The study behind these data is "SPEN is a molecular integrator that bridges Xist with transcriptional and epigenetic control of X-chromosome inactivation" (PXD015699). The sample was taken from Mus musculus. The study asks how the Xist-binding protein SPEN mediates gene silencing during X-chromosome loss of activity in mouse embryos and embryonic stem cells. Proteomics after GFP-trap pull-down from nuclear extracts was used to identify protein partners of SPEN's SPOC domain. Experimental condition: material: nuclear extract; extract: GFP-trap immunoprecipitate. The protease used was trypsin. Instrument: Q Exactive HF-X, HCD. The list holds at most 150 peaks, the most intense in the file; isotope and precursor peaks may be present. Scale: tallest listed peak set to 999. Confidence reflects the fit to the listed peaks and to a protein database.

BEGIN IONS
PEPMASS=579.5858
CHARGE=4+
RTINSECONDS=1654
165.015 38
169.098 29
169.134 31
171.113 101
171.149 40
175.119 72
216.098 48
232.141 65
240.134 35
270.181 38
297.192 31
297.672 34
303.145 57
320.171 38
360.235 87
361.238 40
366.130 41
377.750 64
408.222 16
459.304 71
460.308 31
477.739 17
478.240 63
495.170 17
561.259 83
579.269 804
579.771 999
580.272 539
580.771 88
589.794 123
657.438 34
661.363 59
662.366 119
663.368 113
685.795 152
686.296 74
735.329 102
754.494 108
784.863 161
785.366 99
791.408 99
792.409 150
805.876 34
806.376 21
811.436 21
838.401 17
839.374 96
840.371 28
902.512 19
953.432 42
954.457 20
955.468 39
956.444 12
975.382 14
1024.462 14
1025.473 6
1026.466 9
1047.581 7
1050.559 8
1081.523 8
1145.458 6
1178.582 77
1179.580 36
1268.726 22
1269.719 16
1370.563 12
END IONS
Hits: {"SQKPAPAAPAKPGTSTAPVVVGKR": "90%"}
Elemental formula: C102H175N31O30
Monoisotopic mass: 2314.3121 Da
Error: +0.9 ppm
Bond coverage: 7 of 23
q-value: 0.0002
Order not shown by the fragments: S1-Q2, K3-K11, P12-A17, G22-K23
Annotation: 175.119 y1, 360.235 y3, 459.304 y4, 657.438 y6, 754.494 y7, 377.750 y7^2, 1268.726 y13, 216.098 b2, 662.366 b7-18, 240.134 int. APA, 297.192 int. KPA, 408.222 int. PAPAA, 361.238 y3 M+1, 460.308 y4 M+1, 1269.719 y13 M+1